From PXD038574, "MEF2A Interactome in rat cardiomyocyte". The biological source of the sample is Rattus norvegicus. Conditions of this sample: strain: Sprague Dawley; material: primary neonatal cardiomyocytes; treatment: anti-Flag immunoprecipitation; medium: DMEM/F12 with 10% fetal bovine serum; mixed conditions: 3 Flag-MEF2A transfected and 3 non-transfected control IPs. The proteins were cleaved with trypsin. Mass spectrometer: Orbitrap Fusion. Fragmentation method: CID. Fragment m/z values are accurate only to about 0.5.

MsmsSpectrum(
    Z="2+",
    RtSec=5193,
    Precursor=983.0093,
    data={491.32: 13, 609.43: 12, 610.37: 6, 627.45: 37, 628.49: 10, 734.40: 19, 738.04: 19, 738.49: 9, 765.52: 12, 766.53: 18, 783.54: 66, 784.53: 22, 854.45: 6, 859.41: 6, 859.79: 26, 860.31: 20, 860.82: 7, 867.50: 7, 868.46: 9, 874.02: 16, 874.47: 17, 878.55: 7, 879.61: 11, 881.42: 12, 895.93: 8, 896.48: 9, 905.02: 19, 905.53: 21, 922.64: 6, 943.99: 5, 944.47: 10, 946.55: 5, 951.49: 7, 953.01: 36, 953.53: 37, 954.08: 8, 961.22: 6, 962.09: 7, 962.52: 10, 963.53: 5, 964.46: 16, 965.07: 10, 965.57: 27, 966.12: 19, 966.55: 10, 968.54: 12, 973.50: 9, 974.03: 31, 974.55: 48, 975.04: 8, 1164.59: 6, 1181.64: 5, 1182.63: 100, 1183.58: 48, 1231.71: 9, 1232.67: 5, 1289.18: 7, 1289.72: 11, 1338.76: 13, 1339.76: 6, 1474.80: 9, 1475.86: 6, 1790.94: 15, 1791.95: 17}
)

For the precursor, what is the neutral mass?
1964.004 Da, from (m/z − 1.00728) × 2.

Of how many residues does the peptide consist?
It has 15 residues.

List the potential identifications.
[iTRAQ8plex]-GEGGEFSVDRPIIER, confident, 99%

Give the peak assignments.
1182.63 = b9, 783.54 = y6, 1183.58 = b9 isotope, 627.45 = y5, 974.03 = precursor-H2O++, 784.53 = y6 isotope, 734.40 = b5, 738.04 = y13++, 766.53 = y6-NH3, 1791.95 = b14 isotope, 1790.94 = b14, 1338.76 = b10, 491.32 = b2, 765.52 = y6-H2O, 881.42 = b6, 968.54 = b7, 609.43 = y5-H2O, 628.49 = y5 isotope, 1231.71 = y10, 1474.80 = y13, 951.49 = b7-NH3, 1339.76 = b10 isotope, 1475.86 = y13 isotope, 1164.59 = b9-H2O, 1232.67 = y10 isotope

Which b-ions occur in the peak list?
b2, b5, b6, b7, b9, b10 and b14.

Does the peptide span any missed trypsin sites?
No site was missed.

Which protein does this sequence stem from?
SERPINE1 mRNA-binding protein 1 (Serbp1, Q6AXS5), residues 146 to 160.

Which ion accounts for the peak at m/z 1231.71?
m/z 1231.71 is identified as y10, representing the last 10 residues (FSVDRPIIER), charge 1+.